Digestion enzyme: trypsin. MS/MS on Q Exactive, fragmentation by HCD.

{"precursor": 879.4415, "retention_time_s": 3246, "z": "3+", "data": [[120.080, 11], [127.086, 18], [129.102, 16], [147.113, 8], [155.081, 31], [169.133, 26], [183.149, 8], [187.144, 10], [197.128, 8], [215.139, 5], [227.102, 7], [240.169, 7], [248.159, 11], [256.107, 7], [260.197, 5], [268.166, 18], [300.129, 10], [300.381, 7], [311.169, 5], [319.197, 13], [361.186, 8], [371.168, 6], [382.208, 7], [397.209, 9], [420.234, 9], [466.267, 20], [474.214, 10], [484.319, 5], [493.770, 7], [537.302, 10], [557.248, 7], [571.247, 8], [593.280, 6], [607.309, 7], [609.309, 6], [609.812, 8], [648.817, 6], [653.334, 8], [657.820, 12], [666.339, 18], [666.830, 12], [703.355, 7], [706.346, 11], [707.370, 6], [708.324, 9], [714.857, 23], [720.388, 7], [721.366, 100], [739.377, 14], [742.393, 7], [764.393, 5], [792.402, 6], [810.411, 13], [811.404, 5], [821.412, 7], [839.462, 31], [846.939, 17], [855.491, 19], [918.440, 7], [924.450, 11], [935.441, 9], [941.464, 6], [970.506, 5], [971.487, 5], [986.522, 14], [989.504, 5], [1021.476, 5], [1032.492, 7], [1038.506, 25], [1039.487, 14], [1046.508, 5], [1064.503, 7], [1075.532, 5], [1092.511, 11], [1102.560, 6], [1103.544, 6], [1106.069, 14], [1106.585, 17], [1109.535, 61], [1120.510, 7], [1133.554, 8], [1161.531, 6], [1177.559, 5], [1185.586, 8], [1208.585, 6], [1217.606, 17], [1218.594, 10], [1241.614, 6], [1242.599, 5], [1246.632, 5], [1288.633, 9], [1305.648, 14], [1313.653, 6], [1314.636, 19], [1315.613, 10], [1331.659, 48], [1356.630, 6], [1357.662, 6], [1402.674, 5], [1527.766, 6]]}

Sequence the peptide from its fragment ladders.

The 3+ precursor at m/z 879.4415 corresponds to a neutral mass of 2635.303 Da.

y-ion series, C-terminus onward, starting at 19.018 (water plus a proton):
y1 147.113: +128.095 = K
y2 248.159: +101.046 = T
y3 319.197: +71.038 = A
y4 466.267: +147.070 = F
y5 537.302: +71.035 = A
y? 739.377: +202.075 = a gap consistent with A + M, or D + S
y? 810.411: +71.034 = A
y? 924.450: +114.039 = N
y? 1038.506: +114.056 = N
y? 1109.535: +71.029 = A
y? 1208.585: +99.050 = V
y? 1305.648: +97.063 = P
Spacing between the final y ion and MH+: 1330.66 = a stretch that the mass alone does not identify

b fragments, read from the N-terminus, starting with one proton (1.007):
b2 155.081: +154.074 = a gap consistent with G + P
b3 268.166: +113.085 = L/I
b4 397.209: +129.043 = E
b? 989.504: +592.295 = a stretch that the mass alone does not identify
b? 1217.606: +228.102 = a gap consistent with D + L/I, or E + V, or M + P, or N + N
b? 1331.659: +114.053 = N
b? 1527.766: +196.107 = a gap consistent with P + V

Together the steps give {154.074}LE{592.295}{228.102}NPVANNA{202.075}AFATK, with each open stretch written as its mass. L = Leu or Ile.

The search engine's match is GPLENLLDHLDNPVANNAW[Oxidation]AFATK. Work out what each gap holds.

Gap 154.074 -> GP (154.074)
Gap 592.295 -> NLLDH (592.297)
Gap 228.102 -> LD (228.111)
Gap 202.075 -> W[Oxidation] (202.074)
Total: 2635.303 Da calculated, 2635.303 Da from the precursor.

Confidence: probable
Interpreted peaks: {"y6-H2O": 721.366, "y10": 1109.535, "b12": 1331.659, "b2": 155.081, "int(PV-CO)": 169.133, "y9": 1038.506, "b13 2+": 714.857, "y4": 466.267, "b12-NH3": 1314.636, "b3": 268.166, "b12 2+": 666.339, "a2": 127.086, "b11": 1217.606, "y1-H2O": 129.102, "y6": 739.377, "y12": 1305.648, "y3": 319.197, "y7": 810.411, "b12-NH3 2+": 657.820, "y8": 924.450, "Imm-F": 120.080, "y2": 248.159, "y10-NH3": 1092.511, "b13-NH3 2+": 706.346, "y5": 537.302, "int(ANN)": 300.129, "b4": 397.209, "y12-NH3": 1288.633, "y1": 147.113, "y6-H2O 2+": 361.186, "int(PV)": 197.128, "b11 2+ M+1": 609.812, "y12 2+": 653.334, "int(NPVA)": 382.208, "b6-NH3": 607.309, "b7-NH3": 720.388, "a3": 240.169, "y7-H2O": 792.402, "b12-H2O": 1313.653, "b14": 1527.766, "int(ANNA)": 371.168, "y11": 1208.585, "y22 2+": 1241.614, "b11 2+": 609.309, "y9-NH3": 1021.476, "b14 2+": 764.393, "b9-H2O": 971.487, "y13-NH3": 1402.674, "b9": 989.504, "int(NPV)": 311.169}